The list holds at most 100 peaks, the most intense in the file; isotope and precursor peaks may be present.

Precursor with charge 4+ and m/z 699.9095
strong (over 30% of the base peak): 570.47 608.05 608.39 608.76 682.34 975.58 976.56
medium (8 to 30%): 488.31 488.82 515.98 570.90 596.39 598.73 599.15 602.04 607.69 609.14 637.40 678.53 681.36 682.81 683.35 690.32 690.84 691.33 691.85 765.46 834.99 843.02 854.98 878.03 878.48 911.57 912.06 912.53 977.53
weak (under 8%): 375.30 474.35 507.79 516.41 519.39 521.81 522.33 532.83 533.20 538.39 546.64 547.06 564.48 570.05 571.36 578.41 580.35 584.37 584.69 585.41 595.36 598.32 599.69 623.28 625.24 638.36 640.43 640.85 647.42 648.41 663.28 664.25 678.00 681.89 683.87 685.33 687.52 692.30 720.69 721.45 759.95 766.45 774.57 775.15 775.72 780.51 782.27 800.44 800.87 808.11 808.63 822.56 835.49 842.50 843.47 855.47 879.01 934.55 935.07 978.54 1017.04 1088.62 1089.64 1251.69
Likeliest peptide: FFSDK[+304.2054]IAK[+304.2054]YIPIQYVLSR
Match confidence: very strong, 99%
Chemical formula: C120[13C]14H210N30[15N]2O32; Cleavages seen: 9 of 17; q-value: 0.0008; Organism: Bos taurus; Observed mass: 2795.609 Da; Order not fixed by the main ion series: S3-I6, A7-Y9, L16-R18
Peak identities: 375.30 y3 | 474.35 y4 | 488.31 y8++ | 570.47 b9+++ | 608.39 b10+++ | 637.40 y5 | 638.36 y5 iso1 | 765.46 y6 | 766.45 y6 iso1 | 834.99 y16+++ | 854.98 b9++ | 878.03 y12++ | 878.48 y7 | 911.57 b10++ or b5-H2O | 975.58 y8 | 976.56 y8 iso1 | 1088.62 y9 | 1089.64 y9 iso1

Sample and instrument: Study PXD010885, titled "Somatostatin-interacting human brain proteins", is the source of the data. Taxonomy: Homo sapiens. Streptavidin bead capture with biotinylated SST baits, acidic elution, TCEP reduction, 4-vinylpyridine alkylation, trypsin digestion, iTRAQ 8-plex labelling, pooled; C18 or high pH fractionation; nanoLC C18 on Orbitrap Fusion, SPS-MS3 (CID MS2, HCD MS3). Sample conditions: material: brain frontal lobe extract; clinical group: non-dementia postmortem; extract: streptavidin affinity capture eluate with biotinylated somatostatin peptide baits; mixed baits: SST28, SST14, SST14Δ7–10 control. Proteolytic enzyme: trypsin. Fragment spectra were generated by CID and measured on Orbitrap Fusion ETD. Fragment m/z values are accurate only to about 0.5.